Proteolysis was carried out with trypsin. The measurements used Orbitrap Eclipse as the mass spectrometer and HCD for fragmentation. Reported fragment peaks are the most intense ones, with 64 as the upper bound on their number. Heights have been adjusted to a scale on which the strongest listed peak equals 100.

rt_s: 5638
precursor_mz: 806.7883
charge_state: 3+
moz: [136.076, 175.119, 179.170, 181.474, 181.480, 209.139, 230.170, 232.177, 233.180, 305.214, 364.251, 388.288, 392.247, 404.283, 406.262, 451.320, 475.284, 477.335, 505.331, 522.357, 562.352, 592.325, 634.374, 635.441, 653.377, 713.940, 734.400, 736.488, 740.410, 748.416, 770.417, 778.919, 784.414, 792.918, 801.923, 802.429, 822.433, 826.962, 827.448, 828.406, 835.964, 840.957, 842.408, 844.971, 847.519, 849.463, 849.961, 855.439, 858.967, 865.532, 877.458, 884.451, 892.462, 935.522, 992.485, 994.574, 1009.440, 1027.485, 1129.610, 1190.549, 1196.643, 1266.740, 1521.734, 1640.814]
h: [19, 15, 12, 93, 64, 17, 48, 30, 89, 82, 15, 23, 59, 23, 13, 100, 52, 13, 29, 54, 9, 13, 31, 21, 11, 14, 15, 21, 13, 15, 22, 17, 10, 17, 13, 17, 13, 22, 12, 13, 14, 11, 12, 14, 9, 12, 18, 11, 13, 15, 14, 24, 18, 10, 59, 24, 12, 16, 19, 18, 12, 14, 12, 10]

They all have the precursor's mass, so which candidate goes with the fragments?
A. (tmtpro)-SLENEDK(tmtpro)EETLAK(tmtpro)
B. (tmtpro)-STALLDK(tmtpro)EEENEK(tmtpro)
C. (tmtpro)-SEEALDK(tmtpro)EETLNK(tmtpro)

Choose A, (tmtpro)-SLENEDK(tmtpro)EETLAK(tmtpro).

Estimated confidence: very strong
Ions assigned: 305.21 (intact tag), 364.25 (a1), 392.25 (b1), 451.32 (y1), 477.34 (a2), 505.33 (b2), 522.36 (y2), 634.37 (b3), 635.44 (y3), 713.94 (y7++), 736.49 (y4), 748.42 (b4), 847.52 (y5-H2O), 849.46 (a5), 865.53 (y5), 877.46 (b5), 892.46 (b10++), 992.49 (b6), 994.57 (y6)